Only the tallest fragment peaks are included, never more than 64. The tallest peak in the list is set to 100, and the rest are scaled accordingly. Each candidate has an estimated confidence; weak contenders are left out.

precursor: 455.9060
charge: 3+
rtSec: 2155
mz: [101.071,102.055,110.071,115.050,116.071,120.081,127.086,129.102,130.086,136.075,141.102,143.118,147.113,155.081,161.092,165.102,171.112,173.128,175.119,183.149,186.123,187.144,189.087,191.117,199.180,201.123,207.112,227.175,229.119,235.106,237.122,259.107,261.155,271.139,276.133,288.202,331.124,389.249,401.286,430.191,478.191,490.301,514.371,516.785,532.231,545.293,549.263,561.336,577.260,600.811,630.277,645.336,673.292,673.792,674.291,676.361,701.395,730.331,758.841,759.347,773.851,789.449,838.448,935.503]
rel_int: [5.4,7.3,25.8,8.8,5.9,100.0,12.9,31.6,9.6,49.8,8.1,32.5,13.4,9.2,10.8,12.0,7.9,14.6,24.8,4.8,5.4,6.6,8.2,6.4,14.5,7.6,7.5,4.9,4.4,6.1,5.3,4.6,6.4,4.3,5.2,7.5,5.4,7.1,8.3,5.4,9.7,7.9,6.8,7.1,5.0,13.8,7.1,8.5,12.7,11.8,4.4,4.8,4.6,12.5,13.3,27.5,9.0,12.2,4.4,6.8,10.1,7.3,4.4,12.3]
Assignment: FSENVLDATK[+114.0429]K
Confidence: confident
Other candidates: none close
Monoisotopic mass: 1364.6936 Da
Precursor error: +1.9 ppm
Bond coverage: 8 of 10
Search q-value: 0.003
Neutral mass: 1364.696 Da
Interpreted peaks: Imm-E = 102.055, Imm-F = 120.081, y1-H2O = 129.102, y1-NH3 = 130.086, y1 = 147.113, a2 = 207.112, b2 = 235.106, internal SEN = 331.124, y2 = 389.249, internal SENV = 430.191, b4 = 478.191, y3 = 490.301, a5 = 549.263, y4 = 561.336, b5 = 577.260, y10-H2O 2+ = 600.811, y5 = 676.361, y6 = 789.449

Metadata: Organism: Arabidopsis thaliana. Experimental condition: material: seedling; treatment: dexamethasone (DEX); dose: 10 uM; time: 6 h; medium: Murashige and Skoog medium; extract: ubiquitin remnant (K-ε-GG) peptide immunoprecipitation. The digestion used trypsin. MS2 spectra: HCD, acquired on Q Exactive Plus.